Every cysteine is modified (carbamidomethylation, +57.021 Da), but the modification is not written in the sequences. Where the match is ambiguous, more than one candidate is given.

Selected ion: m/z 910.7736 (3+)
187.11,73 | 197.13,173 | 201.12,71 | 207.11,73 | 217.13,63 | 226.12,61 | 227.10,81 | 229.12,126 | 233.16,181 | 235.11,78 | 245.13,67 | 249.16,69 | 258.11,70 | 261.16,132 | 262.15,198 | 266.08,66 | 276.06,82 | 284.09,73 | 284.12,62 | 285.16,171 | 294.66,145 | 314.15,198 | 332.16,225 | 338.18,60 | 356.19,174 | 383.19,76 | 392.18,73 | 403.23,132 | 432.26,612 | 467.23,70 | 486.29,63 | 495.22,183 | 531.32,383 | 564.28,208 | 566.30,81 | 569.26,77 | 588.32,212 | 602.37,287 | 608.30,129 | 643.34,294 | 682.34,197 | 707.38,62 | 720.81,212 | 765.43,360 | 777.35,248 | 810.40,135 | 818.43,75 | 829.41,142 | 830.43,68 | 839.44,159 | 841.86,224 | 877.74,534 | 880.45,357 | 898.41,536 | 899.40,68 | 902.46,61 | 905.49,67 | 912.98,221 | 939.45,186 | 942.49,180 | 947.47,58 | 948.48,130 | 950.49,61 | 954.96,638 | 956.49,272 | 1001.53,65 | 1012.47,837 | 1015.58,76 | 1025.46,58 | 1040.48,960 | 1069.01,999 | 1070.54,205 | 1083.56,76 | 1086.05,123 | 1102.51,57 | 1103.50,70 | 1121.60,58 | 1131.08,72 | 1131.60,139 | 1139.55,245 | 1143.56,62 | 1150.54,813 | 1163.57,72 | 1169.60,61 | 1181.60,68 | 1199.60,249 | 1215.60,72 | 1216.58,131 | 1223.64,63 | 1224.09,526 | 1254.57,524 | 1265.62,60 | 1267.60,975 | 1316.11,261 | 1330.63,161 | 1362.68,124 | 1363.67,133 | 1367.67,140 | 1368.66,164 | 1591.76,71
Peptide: VPSFYLDILEIGNYWGCDEGARR - almost certain, 99%
Modifications: only the fixed ones
Formula: C123H180N32O37S
Error: +3.0 ppm
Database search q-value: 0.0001
Protein's organism: Nematostella vectensis
Fragment ions: y5 588.32; y5++ 294.66; y12++ 720.81; y13++ 777.35; y14++ 841.86; y15++ 898.41; y16++ 954.96; y17++ 1012.47; y18++ 1069.01; y19++ 1150.54; y20++ 1224.09; y21++ 1267.60; y22++ 1316.11; y22+++ 877.74; b2 197.13; b6 707.38; EGA internal 258.11; IGN internal 285.16; PSF-H2O internal 314.15; PSF internal 332.16; YLD internal 392.18; PSFY internal 495.22
Probable second peptide in the scan: IFPEGVGEIQEYIDVCDYAVGLSR, charge 3, m/z 910.44; its peaks: b2 261.16; y2 262.15; y4 432.26; y5 531.32; y6 602.37; b6 643.34; y7 765.43; b8 829.41; y8 880.45; b9 942.49; y9 1040.48; y10 1139.55; b11 1199.60; y11 1254.57; y12 1367.67

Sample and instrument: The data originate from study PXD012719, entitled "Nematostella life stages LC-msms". Species sampled: Nematostella vectensis. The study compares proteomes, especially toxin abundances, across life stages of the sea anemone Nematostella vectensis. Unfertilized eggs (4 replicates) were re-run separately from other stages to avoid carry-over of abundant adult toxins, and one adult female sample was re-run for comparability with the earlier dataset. Protease used: trypsin. Peptides were fragmented with HCD and the spectra were recorded on Q Exactive.